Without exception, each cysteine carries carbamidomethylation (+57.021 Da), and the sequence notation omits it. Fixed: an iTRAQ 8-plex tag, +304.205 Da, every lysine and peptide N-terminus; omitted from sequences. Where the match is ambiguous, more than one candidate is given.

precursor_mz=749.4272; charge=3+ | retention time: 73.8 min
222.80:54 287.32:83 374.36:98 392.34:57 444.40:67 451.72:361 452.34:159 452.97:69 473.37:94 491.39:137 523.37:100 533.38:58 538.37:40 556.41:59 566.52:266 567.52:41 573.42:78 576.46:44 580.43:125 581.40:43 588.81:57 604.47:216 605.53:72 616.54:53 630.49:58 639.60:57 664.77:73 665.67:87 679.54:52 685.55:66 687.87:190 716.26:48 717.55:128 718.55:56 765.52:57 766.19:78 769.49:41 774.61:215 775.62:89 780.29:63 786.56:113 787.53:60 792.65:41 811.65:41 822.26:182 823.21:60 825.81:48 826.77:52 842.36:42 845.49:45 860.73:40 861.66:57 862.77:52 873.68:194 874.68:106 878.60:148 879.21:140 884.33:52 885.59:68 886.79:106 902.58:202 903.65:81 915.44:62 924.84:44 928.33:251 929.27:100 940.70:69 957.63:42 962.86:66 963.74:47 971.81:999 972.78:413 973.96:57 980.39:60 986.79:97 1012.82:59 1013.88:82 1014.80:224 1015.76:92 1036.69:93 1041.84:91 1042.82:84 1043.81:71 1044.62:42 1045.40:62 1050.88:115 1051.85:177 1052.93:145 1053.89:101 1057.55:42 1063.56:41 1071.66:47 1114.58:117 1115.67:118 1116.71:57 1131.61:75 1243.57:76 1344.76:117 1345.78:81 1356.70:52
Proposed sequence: SVIIGVIEGGDVTEERLR
Match confidence: very strong, 99%
Other candidates: none
Backbone bonds with an ion: 12 of 17 | Order not fixed by the main ion series: G9-D11, V12-E14, R16-L17
Interpreted peaks: y7(2+) = 451.72, y10(2+) = 566.52, y17(2+) = 928.33, b3 = 604.47, b5 = 774.61, y7 = 902.58, b6 = 873.68, y15(2+) = 822.26, y16(2+) = 878.60, b2 = 491.39, b4 = 717.55, b8 = 1115.67, b11 = 1344.76, y10-17 = 1114.58, y6-17 = 786.56, b6 iso1 = 874.68, b7 = 986.79, b2-18 = 473.37, b17(2+) = 1036.69, b5 iso1 = 775.62, y4(2+) = 287.32, y7 iso1 = 903.65, b11 iso1 = 1345.78, y4 = 573.42, y10 = 1131.61, b3 iso1 = 605.53, y7-17 = 885.59, y3 = 444.40, y6-17 iso1 = 787.53, y4-17 = 556.41, b8 iso1 = 1116.71, b1 = 392.34, y14(2+) = 765.52, b4 iso1 = 718.55, y12-17 = 1356.70, a3 = 576.46, y9-17 = 1057.55

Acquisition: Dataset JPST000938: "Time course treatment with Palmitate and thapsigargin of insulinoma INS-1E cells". Sample from Rattus rattus. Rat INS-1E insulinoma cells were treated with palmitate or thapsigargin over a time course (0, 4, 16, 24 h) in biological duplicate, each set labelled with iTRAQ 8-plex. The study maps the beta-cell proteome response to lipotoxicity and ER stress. Proteolytic enzyme: trypsin. The peptide ions were fragmented by CID; the mass spectrometer was LTQ Orbitrap Velos. Fragment tolerance: 0.5 m/z.